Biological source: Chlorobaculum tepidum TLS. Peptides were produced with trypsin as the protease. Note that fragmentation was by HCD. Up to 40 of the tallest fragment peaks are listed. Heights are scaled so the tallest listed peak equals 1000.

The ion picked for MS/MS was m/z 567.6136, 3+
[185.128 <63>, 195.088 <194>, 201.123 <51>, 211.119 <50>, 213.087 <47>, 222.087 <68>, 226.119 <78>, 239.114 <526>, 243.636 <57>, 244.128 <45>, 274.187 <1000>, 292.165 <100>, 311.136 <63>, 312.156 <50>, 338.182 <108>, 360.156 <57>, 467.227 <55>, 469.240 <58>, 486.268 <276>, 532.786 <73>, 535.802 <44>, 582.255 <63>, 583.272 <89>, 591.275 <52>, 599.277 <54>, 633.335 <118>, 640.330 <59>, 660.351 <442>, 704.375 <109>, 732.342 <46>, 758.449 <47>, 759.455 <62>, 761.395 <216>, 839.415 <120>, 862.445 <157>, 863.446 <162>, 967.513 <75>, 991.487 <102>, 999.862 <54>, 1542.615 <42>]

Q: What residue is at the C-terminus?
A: It is arginine (R).

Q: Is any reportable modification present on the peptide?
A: No, there is none to report.

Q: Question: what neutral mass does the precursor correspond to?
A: It comes to 1699.819 Da, via (m/z − 1.00728) × 3.

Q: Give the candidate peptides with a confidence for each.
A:
- THVEDKETGAFPDVR (confidence 99%)

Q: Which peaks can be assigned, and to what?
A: 211.119: a2 | 213.087: int(PD) | 239.114: b2 | 243.636: y4^2+ | 244.128: int(DK) | 274.187: y2 | 312.156: int(PDV) | 338.182: b3 | 360.156: int(FPD) | 467.227: b4 | 469.240: y4-NH3 | 486.268: y4 | 582.255: b5 | 599.277: b11-H2O^2+ | 633.335: y5 | 704.375: y6 | 761.395: y7 | 862.445: y8 | 863.446: y8 isotope | 991.487: y9

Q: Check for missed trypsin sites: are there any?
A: 1 in total, after K6.